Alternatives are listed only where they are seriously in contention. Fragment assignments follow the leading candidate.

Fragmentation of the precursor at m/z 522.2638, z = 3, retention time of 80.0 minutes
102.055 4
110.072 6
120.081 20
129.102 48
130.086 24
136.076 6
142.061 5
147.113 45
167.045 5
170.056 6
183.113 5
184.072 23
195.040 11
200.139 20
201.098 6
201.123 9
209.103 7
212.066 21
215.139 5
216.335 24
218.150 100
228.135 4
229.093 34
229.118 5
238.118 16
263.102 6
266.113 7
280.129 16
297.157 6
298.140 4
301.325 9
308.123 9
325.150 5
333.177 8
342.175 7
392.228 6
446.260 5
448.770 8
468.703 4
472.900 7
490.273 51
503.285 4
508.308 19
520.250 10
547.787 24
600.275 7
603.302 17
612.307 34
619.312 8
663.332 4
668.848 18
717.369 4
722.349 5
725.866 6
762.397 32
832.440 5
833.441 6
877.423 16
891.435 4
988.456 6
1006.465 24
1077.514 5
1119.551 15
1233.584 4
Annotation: 147.113 is y1, 218.150 is y2, 333.177 is y3, 446.260 is y4, 490.273 is y8++, 547.787 is y9++, 612.307 is y10++, 668.848 is y11++, 725.866 is y12++, 229.093 is b2, 342.175 is b3, 129.102 is y1-H2O, 130.086 is y1-NH3, 200.139 is y2-H2O, 201.123 is y2-NH3, 603.302 is y10-H2O++, 212.066 is b2-NH3, 325.150 is b3-NH3, 201.098 is a2, 228.135 is int NI, 229.118 is int LD, 102.055 is Imm-E, 120.081 is Imm-F
Proposed peptides: {"NNIEDVRMFLDAK": "99%"}
Modified residues: none
Elemental formula: C67H109N19O22S
Calculated mass: 1563.7715 Da
Mass error: -1.2 ppm
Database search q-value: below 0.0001
From protein: Cyclin-G-associated kinase (Gak, Q99KY4)
Residues: 431-443
Precursor neutral mass: 1563.770 Da

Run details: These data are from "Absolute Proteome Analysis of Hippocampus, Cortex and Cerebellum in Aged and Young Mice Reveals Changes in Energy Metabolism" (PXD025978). organism=Mus musculus. Conditions of this sample: strain: C57BL/10J; extract: SDS lysate, MED FASP LysC and trypsin digest. Cleavage enzyme: trypsin. Acquisition details: instrument Q Exactive HF, fragmentation HCD.